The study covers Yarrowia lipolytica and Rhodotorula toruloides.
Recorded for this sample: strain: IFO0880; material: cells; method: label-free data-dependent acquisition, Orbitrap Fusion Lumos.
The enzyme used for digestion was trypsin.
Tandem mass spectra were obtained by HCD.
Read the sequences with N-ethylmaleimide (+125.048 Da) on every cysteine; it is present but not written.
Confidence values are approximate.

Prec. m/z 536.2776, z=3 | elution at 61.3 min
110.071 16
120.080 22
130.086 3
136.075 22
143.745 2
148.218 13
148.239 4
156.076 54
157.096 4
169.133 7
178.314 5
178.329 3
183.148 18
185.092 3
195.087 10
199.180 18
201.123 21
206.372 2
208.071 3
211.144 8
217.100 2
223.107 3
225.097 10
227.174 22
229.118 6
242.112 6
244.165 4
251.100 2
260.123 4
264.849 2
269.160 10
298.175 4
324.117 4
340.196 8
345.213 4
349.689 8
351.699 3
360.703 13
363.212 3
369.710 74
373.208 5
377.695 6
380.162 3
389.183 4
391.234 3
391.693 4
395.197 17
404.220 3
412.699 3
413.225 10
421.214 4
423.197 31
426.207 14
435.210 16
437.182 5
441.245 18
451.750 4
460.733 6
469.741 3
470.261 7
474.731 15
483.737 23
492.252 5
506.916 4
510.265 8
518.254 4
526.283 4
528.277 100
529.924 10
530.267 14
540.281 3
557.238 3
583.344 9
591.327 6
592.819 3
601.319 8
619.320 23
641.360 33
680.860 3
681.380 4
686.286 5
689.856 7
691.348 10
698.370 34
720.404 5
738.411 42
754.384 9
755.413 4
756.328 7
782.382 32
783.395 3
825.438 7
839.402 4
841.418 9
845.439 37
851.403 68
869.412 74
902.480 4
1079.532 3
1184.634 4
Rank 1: DLGHPVYSPLSTAIH
Chance of being right: 0.99
Mods: none | Molecular formula: C73H111N19O22 | Monoisotopic mass: 1605.8151 Da | Precursor mass error: -2.6 ppm | Share of listed intensity explained: 72% | Bond coverage: 11 of 14 | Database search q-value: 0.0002 | Measured neutral mass: 1605.811 Da
Interpreted peaks: imm(H) = 110.071, imm(Y) = 136.075, y1 = 156.076, SP-CO internal = 157.096, PL-CO internal = 183.148, SP internal = 185.092, GH internal = 195.087, a2 = 201.123, PL internal = 211.144, YS-CO internal = 223.107, b2 = 229.118, STA-H2O internal = 242.112, YS internal = 251.100, STA internal = 260.123, y2 = 269.160, SPL internal = 298.175, y3 = 340.196, y7-H2O^2 = 360.703, y7^2 = 369.710, LSTA internal = 373.208, b7^2 = 391.693, y8-H2O^2 = 404.220, y8^2 = 413.225, b4 = 423.197, b8-H2O^2 = 426.207, b8^2 = 435.210, y4 = 441.245, PLSTA internal = 470.261, b9-H2O^2 = 474.731, b9^2 = 483.737, y5-H2O = 510.265, y5 = 528.277, precursor-H2O^3 = 530.267, b10^2 = 540.281, PLSTAI internal = 583.344, a6 = 591.327, y11^2 = 592.819, b6 = 619.320, y6 = 641.360, y13-H2O^2 = 680.860, y13^2 = 689.856, y7-H2O = 720.404, y7 = 738.411, a7 = 754.384, b7 = 782.382, y8 = 825.438, a8 = 841.418, b8-H2O = 851.403, b8 = 869.412, y11 = 1184.634